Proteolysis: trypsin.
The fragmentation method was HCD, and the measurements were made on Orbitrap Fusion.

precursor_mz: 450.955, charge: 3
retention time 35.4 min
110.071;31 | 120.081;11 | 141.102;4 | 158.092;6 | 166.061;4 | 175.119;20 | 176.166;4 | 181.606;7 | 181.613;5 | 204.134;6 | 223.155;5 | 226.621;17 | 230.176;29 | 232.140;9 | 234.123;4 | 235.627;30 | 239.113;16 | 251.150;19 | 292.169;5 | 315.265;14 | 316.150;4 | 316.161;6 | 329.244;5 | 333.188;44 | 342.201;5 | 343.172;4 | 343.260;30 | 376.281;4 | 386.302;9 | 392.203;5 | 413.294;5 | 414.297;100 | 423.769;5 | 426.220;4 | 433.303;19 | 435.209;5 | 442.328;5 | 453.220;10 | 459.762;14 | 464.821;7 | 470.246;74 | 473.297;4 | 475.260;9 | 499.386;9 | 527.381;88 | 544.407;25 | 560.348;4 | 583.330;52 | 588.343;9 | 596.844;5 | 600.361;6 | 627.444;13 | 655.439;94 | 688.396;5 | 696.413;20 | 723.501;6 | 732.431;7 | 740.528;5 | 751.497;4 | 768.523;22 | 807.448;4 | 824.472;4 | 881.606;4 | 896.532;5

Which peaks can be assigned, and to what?
y1 +R	175.119
y2 +G	232.140
y3 +T	333.188
y4 +H	470.246
y4++	235.627
y5 +L	583.330
y5++	292.169
y6 +I	696.413
y7 +Q	824.472
b4	655.439
b5 +I	768.523
b6 +L	881.606
y1-NH3	158.092
y3-NH3	316.161
y4-NH3	453.220
y4-H2O++	226.621
y7-NH3	807.448
b5-NH3	751.497
int(LH-CO)	223.155
int(HT)	239.113
int(LH)	251.150
imm(H)	110.071

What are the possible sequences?
(+229.16)-IALQILHTGR (99%)

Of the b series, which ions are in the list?
b4, b5 and b6.

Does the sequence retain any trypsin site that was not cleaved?
None.

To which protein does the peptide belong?
2,4-dienoyl-CoA reductase [(2E)-enoyl-CoA-producing] (fadH, P42593), residues 98 to 107.